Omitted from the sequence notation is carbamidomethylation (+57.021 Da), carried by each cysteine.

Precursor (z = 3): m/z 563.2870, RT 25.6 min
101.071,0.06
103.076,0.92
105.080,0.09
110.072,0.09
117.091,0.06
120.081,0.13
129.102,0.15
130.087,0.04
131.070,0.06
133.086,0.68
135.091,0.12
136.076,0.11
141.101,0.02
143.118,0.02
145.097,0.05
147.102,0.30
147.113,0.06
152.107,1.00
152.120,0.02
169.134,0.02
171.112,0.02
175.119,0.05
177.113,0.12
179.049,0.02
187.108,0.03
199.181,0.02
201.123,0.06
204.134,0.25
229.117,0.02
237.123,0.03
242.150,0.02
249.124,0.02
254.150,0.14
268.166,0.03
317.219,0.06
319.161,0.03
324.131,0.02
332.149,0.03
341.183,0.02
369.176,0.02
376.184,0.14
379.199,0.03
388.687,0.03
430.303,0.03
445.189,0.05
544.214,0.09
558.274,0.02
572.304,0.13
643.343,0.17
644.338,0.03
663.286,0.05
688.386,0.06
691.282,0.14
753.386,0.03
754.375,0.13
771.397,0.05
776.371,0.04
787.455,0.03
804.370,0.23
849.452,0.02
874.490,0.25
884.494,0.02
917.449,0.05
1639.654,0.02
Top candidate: GYDHAFLLQAK[Crotonyl]GDGK
Assignment confidence: confident
Error: +1.5 ppm | Intensity explained: 33% | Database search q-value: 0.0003 | Protein: Aldose 1-epimerase (galM, P0A9C3)
Assigned peaks: 147.113 [y1 +K], 204.134 [y2 +G], 319.161 [y3 +D], 376.184 [y4 +G], 572.304 [y5 +K[Crotonyl]], 643.343 [y6 +A], 771.397 [y7 +Q], 884.494 [y8 +L], 544.214 [b5], 691.282 [b6 +F], 804.370 [b7 +L], 917.449 [b8 +L], 129.102 [y1-H2O], 130.087 [y1-NH3], 187.108 [y2-NH3], 753.386 [y7-H2O], 754.375 [y7-NH3], 663.286 [a6], 776.371 [a7], 324.131 [DHA internal], 369.176 [K[Crotonyl]GD internal], 101.071 [imm. Q], 110.072 [imm. H], 120.081 [imm. F], 136.076 [imm. Y]

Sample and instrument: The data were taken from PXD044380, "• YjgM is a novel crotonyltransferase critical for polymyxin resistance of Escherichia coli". The specimen is from Escherichia coli. Experimental condition: material: whole-cell protein; genotype: wild type; extract: crotonyl-lysine peptide enrichment. Protease for the digest: trypsin. The instrument was Q Exactive, and the fragmentation method was HCD.